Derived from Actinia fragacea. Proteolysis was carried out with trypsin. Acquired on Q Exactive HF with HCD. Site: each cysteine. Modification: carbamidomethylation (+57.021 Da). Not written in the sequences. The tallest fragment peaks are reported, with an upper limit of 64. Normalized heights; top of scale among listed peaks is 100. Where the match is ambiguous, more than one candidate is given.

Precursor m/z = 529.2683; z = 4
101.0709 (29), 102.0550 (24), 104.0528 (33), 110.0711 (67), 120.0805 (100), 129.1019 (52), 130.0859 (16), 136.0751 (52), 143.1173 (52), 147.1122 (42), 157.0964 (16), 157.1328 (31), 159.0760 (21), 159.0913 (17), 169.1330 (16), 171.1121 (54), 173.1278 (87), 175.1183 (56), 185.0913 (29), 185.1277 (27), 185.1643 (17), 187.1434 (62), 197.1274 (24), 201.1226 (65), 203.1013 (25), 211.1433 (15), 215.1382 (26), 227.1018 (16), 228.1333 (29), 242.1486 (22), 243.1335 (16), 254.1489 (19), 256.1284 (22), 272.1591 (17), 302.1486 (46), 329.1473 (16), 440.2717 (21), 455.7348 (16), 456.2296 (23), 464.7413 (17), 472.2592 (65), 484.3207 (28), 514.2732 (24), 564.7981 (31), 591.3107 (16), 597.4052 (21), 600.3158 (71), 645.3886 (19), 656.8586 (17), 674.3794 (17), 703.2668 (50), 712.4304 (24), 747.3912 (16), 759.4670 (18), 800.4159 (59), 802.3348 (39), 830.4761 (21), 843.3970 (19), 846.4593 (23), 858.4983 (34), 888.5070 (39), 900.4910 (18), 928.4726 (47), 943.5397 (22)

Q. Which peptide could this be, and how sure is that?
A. {"SPAMSDNVLATVQSCIHKR": 0.99}

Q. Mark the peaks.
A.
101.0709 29 imm. Q
102.0550 24 ?
104.0528 33 imm. M
110.0711 67 imm. H
120.0805 100 ?
129.1019 52 ?
130.0859 16 ?
136.0751 52 ?
143.1173 52 ?
147.1122 42 ?
157.0964 16 a2
157.1328 31 ?
159.0760 21 ?
159.0913 17 ?
169.1330 16 ?
171.1121 54 ?
173.1278 87 ?
175.1183 56 y1
185.0913 29 b2
185.1277 27 ?
185.1643 17 ?
187.1434 62 ?
197.1274 24 ?
201.1226 65 ?
203.1013 25 ?
211.1433 15 ?
215.1382 26 ?
227.1018 16 ?
228.1333 29 a3
242.1486 22 ?
243.1335 16 ?
254.1489 19 int(ATV-H2O)
256.1284 22 b3
272.1591 17 int(ATV)
302.1486 46 ?
329.1473 16 ?
440.2717 21 y3
455.7348 16 y7-H2O(2+)
456.2296 23 y7-NH3(2+)
464.7413 17 y7(2+)
472.2592 65 ?
484.3207 28 ?
514.2732 24 y8(2+)
564.7981 31 y9(2+)
591.3107 16 y10-H2O(2+)
597.4052 21 ?
600.3158 71 y10(2+)
645.3886 19 ?
656.8586 17 y11(2+)
674.3794 17 ?
703.2668 50 b7
712.4304 24 ?
747.3912 16 ?
759.4670 18 ?
800.4159 59 y6
802.3348 39 b8
830.4761 21 ?
843.3970 19 ?
846.4593 23 ?
858.4983 34 ?
888.5070 39 ?
900.4910 18 ?
928.4726 47 y7
943.5397 22 ?